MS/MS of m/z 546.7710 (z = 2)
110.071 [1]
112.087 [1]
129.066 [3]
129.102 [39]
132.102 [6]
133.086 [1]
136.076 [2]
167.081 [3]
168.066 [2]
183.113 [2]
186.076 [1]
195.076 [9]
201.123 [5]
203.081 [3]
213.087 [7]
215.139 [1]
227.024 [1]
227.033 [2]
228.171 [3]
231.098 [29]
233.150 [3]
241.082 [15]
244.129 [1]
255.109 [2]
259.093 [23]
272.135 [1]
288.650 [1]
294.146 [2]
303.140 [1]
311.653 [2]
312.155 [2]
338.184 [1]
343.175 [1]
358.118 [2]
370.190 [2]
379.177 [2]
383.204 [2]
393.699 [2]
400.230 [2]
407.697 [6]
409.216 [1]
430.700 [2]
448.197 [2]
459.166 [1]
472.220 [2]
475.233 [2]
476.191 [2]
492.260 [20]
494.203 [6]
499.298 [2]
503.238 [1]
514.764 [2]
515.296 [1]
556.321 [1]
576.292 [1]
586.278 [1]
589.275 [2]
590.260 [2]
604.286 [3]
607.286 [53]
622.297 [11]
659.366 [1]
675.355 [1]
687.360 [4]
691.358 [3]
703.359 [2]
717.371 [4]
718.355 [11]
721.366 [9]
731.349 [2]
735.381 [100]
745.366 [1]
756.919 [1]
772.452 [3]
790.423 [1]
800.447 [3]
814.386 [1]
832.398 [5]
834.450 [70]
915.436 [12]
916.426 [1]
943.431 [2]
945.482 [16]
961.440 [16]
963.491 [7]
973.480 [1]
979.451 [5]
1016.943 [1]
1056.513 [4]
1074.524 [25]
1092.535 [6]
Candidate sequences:
- EEVKDRCTL	99%
Calculated mass: 1091.5281 Da
Precursor error: -0.6 ppm
Matched intensity: 64%
Protein match: Cofilin-1 (CFL1, P23528)
Species: Homo sapiens
Neutral mass: 1091.527 Da
Residues the ladder does not order: R6-C7
Explained peaks:
| m/z | ion |
|---|---|
| 112.087 | immonium R-NH3 |
| 132.102 | y1+ |
| 215.139 | y2-H2O+ |
| 228.171 | int. VK |
| 231.098 | a2+ |
| 233.150 | y2+ |
| 241.082 | b2-H2O+ |
| 244.129 | int. KD |
| 259.093 | b2+ |
| 272.135 | int. DR |
| 370.190 | b6-H2O++ |
| 400.230 | int. KDR |
| 409.216 | y7-NH3++ |
| 430.700 | b7++ |
| 472.220 | b8-H2O++ |
| 475.233 | y4-NH3+ |
| 476.191 | int. DRCT |
| 492.260 | y4+ |
| 499.298 | int. VKDR |
| 503.238 | int. KDRC |
| 589.275 | y5-H2O+ |
| 590.260 | y5-NH3+ |
| 607.286 | y5+ |
| 717.371 | y6-H2O+ |
| 718.355 | y6-NH3+ |
| 735.381 | y6+ |
| 834.450 | y7+ |
| 943.431 | b8-H2O+ |
| 945.482 | y8-H2O+ |
| 961.440 | b8+ |
| 963.491 | y8+ |
| 1092.535 | precursor+ |

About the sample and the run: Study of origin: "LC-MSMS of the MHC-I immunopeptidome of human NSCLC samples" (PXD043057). Organism(s): Homo sapiens. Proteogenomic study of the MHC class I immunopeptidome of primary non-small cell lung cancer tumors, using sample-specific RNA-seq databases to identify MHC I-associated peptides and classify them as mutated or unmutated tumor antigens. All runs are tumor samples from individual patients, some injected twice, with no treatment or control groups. The sample: material: lung tumor tissue; clinical group: non-small cell lung carcinoma; extract: MHC class I immunoprecipitation (W6/32), eluted peptides. No digest: the peptides were measured without adding a protease. Instrument: orbitrap.